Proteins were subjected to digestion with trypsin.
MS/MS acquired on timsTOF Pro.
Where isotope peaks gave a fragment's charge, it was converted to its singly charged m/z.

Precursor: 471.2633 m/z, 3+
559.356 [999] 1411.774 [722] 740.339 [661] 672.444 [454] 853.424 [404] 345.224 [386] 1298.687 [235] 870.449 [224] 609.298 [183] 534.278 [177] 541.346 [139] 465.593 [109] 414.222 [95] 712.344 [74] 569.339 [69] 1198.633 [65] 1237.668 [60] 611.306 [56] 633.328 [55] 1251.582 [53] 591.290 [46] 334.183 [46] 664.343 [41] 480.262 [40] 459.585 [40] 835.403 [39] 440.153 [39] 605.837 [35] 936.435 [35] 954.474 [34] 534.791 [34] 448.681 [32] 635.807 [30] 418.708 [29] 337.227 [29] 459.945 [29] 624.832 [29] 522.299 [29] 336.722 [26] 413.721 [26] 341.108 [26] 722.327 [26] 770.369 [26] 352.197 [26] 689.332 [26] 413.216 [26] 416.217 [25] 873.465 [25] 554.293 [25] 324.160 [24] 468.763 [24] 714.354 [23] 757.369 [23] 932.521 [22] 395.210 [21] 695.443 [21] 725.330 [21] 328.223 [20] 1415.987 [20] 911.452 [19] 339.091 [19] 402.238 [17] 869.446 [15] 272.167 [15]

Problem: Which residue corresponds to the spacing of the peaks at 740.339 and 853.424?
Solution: Delta = 113.085; match: leucine or isoleucine (L/I) (residue mass 113.084).

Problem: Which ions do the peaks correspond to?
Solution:
345.22	y_3
559.36	y_4
672.44	y_5
336.72	y_5++
932.52	y_7
1298.69	y_10
352.20	b_3
609.30	b_5
740.34	b_6
853.42	b_7
534.28	b_8++
1237.67	b_10
541.35	y_4-H2O
334.18	b_3-H2O
591.29	b_5-H2O
722.33	b_6-H2O
712.34	a_6
1411.77	parent
328.22	internal IK(+86.04)

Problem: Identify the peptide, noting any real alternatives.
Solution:
* ITHQEMIK(+86.04)GIR (good, 90%)